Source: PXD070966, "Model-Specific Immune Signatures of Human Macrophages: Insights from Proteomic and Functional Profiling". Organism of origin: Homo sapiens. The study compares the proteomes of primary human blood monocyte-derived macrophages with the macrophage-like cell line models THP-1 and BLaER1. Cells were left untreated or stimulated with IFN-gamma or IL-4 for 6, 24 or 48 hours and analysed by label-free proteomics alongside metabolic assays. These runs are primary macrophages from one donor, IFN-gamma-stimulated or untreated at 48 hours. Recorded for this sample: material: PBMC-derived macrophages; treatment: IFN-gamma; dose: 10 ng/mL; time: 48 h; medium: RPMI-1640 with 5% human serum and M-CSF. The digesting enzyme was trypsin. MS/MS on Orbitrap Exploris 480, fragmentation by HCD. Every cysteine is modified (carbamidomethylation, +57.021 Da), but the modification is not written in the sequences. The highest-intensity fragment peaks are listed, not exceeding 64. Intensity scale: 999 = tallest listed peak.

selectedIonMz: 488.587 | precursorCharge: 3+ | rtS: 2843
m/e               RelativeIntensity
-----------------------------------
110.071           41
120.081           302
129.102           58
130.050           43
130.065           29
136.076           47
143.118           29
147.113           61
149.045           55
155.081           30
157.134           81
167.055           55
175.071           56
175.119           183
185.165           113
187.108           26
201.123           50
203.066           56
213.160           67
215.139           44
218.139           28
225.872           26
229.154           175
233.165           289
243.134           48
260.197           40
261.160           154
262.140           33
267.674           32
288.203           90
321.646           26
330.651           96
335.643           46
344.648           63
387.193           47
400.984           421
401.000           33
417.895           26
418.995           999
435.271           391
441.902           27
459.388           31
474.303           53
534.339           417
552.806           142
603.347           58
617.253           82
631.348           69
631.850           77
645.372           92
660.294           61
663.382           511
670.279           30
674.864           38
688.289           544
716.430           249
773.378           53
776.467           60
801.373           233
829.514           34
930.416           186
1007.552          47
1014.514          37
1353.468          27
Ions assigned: y1 +R at 175.119; y2 +I at 288.203; y3 +F at 435.271; y3++ at 218.139; y4 +V at 534.339; y4++ at 267.674; y5 +E at 663.382; y6 +I at 776.467; y10++ at 631.348; y11++ +S at 674.864; b2 +DS at 203.066; b5 +ERE at 617.253; b6 +A at 688.289; b6++ at 344.648; b7 +I at 801.373; b8 +E at 930.416; y5-H2O at 645.372; b6-H2O at 670.279; b6-H2O++ at 335.643; a2 at 175.071; a6 at 660.294; a7 at 773.378; IE-CO internal at 215.139; FI-CO internal at 233.165; IE internal at 243.134; FI internal at 261.160; imm(F) at 120.081; y10++ isotope at 631.850
Putative peptide: DSEREAIEVFIR
ID confidence: 99%
Other contenders: n/a
Modifications: none
Molecular formula: C63H102N18O22
Theoretical neutral mass: 1462.7416 Da
Share of listed intensity explained: 55%
Backbone bonds with an ion: 9 of 11
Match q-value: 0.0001
From protein: Guanylate-binding protein 1 (GBP1, P32455)
Protein's organism: Homo sapiens
Measured neutral mass: 1462.739 Da